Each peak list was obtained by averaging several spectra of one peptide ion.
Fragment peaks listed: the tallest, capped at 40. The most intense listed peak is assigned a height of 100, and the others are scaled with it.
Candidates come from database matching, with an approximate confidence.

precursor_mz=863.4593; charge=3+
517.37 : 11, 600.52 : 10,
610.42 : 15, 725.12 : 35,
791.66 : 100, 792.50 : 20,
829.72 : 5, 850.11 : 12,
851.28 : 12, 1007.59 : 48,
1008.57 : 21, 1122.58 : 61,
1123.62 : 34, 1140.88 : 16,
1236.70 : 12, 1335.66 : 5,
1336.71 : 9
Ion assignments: 517.37 = y3; 725.12 = b12-H2O 2+; 791.66 = b13 2+; 1007.59 = y7; 1008.57 = y7 13C; 1122.58 = y8; 1123.62 = y8 13C; 1335.66 = b11-H2O; 1336.71 = y10
Proposed peptide: (itraq4)-IITHPNFNGNTLDN(deam)DIM(ox)LIK(itraq4) (prob. 50%); or (itraq4)-IITHPNFN(deam)GNTLDNDIM(ox)LIK(itraq4) (prob. 5%)

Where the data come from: Origin (species): Arabidopsis thaliana. Note that fragmentation was by CID. Fragment m/z values are accurate only to about 0.5.